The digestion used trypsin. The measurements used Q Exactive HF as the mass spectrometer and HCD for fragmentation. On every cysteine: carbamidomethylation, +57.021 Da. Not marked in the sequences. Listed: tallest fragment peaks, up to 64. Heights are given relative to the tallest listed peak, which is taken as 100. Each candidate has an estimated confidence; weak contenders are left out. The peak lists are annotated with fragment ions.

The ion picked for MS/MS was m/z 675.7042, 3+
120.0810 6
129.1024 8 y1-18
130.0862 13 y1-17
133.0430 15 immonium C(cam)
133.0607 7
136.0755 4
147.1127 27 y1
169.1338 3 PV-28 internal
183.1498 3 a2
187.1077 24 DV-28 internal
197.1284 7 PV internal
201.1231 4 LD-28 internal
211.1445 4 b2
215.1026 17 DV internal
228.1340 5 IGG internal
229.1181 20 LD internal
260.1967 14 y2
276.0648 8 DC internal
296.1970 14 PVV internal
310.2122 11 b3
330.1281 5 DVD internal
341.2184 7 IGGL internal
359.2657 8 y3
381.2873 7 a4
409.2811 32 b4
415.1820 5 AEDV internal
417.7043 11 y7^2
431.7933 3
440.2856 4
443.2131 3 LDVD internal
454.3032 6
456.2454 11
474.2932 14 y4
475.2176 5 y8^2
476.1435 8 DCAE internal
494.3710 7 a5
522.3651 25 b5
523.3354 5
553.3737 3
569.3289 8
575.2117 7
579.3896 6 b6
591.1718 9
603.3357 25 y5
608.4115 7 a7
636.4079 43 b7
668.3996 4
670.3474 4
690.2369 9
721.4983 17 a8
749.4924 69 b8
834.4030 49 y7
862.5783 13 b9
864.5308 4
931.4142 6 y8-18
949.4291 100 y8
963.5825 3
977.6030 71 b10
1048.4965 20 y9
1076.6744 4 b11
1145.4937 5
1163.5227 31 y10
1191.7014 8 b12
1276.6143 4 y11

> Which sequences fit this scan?
LPVVIGGLLDVDCAEDVIK
Conf.: high
Alternatives: -